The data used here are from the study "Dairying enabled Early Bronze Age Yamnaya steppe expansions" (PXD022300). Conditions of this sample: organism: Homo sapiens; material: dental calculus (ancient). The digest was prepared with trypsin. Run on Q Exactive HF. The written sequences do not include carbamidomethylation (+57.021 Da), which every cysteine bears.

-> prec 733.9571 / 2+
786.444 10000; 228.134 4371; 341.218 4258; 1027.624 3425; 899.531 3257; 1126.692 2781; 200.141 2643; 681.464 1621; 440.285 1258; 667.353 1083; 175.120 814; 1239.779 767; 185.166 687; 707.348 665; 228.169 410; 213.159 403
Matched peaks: 175.120 y1 | 185.166 internal-IV-CO | 200.141 a2 | 213.159 internal-IV | 228.134 b2 | 228.169 internal-VK | 341.218 b3 | 440.285 b4 | 681.464 b6 | 786.444 y8 | 899.531 y9 | 1027.624 y10 | 1126.692 y11 | 1239.779 y12
Putative peptide: NIIVKIPATSVGVR (90%)
Modifications: none
Theoretical neutral mass: 1465.8980 Da
Precursor error: +1.1 ppm
Intensity explained: 95%
Backbone bonds with an ion: 6 of 13
Neutral mass: 1465.900 Da
Order taken from the database: N1-I2, P7-V13